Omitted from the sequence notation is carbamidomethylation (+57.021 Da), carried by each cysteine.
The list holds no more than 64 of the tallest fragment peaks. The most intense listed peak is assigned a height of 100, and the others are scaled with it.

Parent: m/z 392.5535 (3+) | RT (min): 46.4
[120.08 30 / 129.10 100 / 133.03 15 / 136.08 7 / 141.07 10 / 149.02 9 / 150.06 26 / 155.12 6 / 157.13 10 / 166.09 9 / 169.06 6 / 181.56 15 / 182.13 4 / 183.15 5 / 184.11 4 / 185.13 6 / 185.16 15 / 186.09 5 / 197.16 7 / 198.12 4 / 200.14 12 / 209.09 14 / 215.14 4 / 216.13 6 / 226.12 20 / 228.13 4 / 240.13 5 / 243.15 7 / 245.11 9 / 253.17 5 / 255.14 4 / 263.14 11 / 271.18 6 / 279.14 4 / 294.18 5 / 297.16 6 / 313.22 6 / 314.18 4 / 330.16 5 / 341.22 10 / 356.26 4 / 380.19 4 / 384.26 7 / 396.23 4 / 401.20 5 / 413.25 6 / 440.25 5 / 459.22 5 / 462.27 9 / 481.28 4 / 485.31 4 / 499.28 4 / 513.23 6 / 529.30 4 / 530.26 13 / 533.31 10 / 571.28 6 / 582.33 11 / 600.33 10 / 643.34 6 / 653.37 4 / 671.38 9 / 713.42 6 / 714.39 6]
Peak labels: y1 150.06, b2-17 169.06, b2 186.09, y2 263.14, b3-17 297.16, b3 314.18, y4 462.27, b5-17 513.23, b5 530.26, y5 533.31, b6 643.34, b7 714.39
Leading candidate: ANKTDLAKALM
Confidence in the match: very high, 99%
Mods: none; Molecular formula: C50H90N14O16S; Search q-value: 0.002; Taxon: Homo sapiens; Cleavage: one end was not made by the enzyme

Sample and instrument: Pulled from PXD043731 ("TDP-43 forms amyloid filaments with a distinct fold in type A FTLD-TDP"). In terms of species, the sample is from Homo sapiens. Enzyme: chymotrypsin. Fragmentation by HCD; spectra measured on Orbitrap Eclipse.